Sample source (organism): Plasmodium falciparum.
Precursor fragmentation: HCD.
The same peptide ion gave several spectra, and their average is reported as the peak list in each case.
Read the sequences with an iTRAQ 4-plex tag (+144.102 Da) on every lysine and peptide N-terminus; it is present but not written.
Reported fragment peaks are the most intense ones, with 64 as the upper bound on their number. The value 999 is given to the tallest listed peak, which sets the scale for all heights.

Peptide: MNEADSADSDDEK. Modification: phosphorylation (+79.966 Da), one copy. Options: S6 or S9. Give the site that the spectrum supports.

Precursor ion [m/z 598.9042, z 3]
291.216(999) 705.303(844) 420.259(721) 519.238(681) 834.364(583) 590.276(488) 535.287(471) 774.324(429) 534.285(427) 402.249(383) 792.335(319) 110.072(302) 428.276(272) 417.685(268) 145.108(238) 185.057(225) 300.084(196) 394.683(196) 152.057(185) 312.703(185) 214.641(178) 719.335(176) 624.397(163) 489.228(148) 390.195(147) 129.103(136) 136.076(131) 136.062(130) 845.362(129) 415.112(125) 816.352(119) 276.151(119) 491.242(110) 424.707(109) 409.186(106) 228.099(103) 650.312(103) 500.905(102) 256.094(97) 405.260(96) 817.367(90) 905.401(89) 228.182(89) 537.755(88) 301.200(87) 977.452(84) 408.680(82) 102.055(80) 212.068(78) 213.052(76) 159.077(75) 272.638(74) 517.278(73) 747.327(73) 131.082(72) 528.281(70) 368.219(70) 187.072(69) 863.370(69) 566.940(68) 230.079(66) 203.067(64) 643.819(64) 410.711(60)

Site: S9. Peptide: MNEADSADS(+79.97)DDEK. b6+ at 792.335 and b7+ at 863.370 will fit S9 but will not fit S6.

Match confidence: 99%
Labelled peaks: 291.216: y1+; 420.259: y2+; 535.287: y3+; 650.312: y4+; 276.151: b1+; 390.195: b2+; 519.238: b3+; 590.276: b4+; 705.303: b5+; 792.335: b6+; 863.370: b7+; 402.249: y2-H2O+; 517.278: y3-H2O+; 719.335: y5-H3PO4+; 834.364: y6-H3PO4+; 417.685: y6-H3PO4++; 905.401: y7-H3PO4+; 774.324: b6-H2O+; 845.362: b7-H2O+; 491.242: a3+; 131.082: int(SA-CO); 159.077: int(SA); 185.057: int(DS-H2O); 187.072: int(AD); 203.067: int(DS); 102.055: immonium E; 145.108: cleaved tag